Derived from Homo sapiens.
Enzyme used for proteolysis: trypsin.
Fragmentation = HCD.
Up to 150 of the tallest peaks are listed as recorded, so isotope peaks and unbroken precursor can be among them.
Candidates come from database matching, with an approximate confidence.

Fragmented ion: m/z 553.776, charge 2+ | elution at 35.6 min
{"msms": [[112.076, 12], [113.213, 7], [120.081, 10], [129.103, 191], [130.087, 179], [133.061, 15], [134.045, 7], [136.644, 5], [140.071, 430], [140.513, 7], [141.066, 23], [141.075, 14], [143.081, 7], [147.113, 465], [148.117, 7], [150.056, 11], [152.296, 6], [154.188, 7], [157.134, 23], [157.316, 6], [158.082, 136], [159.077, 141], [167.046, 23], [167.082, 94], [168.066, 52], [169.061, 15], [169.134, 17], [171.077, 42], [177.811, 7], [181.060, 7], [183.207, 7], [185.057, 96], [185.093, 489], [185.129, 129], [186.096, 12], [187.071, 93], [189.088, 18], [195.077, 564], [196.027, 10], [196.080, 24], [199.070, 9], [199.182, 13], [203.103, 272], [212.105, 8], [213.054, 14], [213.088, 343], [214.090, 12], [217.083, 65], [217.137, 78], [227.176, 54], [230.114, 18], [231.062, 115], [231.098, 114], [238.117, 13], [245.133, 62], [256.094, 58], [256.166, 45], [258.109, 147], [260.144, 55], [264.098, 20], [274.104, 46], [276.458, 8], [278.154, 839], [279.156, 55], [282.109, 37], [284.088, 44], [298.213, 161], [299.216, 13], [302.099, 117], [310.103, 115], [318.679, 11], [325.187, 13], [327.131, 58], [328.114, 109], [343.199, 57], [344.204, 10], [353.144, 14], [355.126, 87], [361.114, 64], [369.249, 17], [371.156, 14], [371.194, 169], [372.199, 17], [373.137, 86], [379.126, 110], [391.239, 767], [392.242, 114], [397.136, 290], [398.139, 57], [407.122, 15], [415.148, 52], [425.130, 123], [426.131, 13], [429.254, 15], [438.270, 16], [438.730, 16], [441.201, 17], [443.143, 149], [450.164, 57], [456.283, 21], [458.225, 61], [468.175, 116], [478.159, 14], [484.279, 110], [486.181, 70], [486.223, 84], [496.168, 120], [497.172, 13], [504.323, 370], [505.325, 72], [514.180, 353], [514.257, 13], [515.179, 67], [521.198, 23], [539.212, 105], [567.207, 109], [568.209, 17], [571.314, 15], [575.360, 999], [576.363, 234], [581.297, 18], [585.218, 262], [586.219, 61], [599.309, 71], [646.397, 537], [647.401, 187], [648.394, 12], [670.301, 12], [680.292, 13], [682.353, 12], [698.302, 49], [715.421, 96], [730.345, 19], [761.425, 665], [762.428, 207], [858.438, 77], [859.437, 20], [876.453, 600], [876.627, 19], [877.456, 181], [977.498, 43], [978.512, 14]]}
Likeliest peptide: ETDN(deam)AAIIMK [99%]
Modifications: deamidation on N4
Formula: C46H79N11O18S
Bonds covered: 9 of 9
Measured neutral mass: 1105.537 Da
Stretches of unproven order: none
Interpreted peaks: 129.10 y1-H2O; 130.09 y1-NH3; 143.08 AA internal; 147.11 y1; 148.12 y1 13C; 157.13 AI-CO internal; 159.08 N(deam)A-CO internal; 185.13 AI internal; 187.07 N(deam)A internal; 189.09 TD-CO internal; 199.07 TD-H2O internal; 199.18 II-CO internal; 203.10 a2; 213.09 b2-H2O; 214.09 b2-H2O 13C; 217.08 TD internal; 217.14 IM-CO internal; 227.18 II internal; 231.06 DN(deam) internal; 231.10 b2; 245.13 IM internal; 256.17 AAI internal; 258.11 N(deam)AA internal; 260.14 y2-H2O; 278.15 y2; 279.16 y2 13C; 298.21 AII internal; 299.22 AII internal 13C; 302.10 DN(deam)A internal; 328.11 b3-H2O; 369.25 AAII internal; 371.19 N(deam)AAI internal; 372.20 N(deam)AAI internal 13C; 373.14 DN(deam)AA internal; 391.24 y3; 392.24 y3 13C; 429.25 AIIM internal; 438.73 y8^2+; 443.14 b4-H2O; 504.32 y4; 505.33 y4 13C; 514.18 b5-H2O; 515.18 b5-H2O 13C; 575.36 y5; 576.36 y5 13C; 585.22 b6-H2O; 586.22 b6-H2O 13C; 646.40 y6; 647.40 y6 13C; 698.30 b7-H2O; 761.43 y7; 762.43 y7 13C; 858.44 y8-H2O; 859.44 y8-H2O 13C; 876.45 y8; 877.46 y8 13C; 977.50 y9